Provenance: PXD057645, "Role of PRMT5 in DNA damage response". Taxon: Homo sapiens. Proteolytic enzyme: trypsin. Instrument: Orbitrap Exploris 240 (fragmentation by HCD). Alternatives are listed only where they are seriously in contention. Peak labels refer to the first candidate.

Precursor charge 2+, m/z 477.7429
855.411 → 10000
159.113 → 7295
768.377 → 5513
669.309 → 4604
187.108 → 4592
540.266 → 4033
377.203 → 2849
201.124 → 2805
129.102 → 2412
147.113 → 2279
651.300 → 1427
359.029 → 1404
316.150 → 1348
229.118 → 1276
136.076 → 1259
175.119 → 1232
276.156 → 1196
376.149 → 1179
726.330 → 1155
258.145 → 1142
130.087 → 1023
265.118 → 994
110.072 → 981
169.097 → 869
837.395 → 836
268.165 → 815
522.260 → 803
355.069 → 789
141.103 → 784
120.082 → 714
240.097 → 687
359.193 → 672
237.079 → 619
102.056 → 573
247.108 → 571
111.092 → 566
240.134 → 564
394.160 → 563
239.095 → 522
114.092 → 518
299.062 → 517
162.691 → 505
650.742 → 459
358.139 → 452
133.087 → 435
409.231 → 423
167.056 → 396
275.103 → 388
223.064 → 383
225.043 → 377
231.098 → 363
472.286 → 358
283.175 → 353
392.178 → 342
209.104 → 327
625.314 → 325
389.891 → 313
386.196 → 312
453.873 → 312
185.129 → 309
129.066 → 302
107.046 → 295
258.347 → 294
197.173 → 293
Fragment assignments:
147.113: y1 +K
276.156: y2 +E
377.203: y3 +T
540.266: y4 +Y
669.309: y5 +E
768.377: y6 +V
855.411: y7 +S
187.108: b2 +VS
129.102: y1-H2O
130.087: y1-NH3
258.145: y2-H2O
359.193: y3-H2O
522.260: y4-H2O
651.300: y5-H2O
837.395: y7-H2O
169.097: b2-H2O
268.165: b3-H2O
159.113: a2
201.124: internal VE-CO
229.118: internal VE
231.098: internal TE
247.108: internal YT-H2O
265.118: internal YT
316.150: internal SVE
376.149: internal EYT-H2O
394.160: internal EYT
102.056: imm E
136.076: imm Y
Suggested sequence: VSVEYTEK, 0.99
Mods: none | Molecular formula: C42H67N9O16 | Precursor error: +0.7 ppm | Matched intensity: 77% | Cleavages seen: 7 of 7 | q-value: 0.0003 | Source protein: Ribosomal RNA small subunit methyltransferase NEP1 (EMG1, Q92979) | Measured neutral mass: 953.471 Da | Residues the ladder does not order: none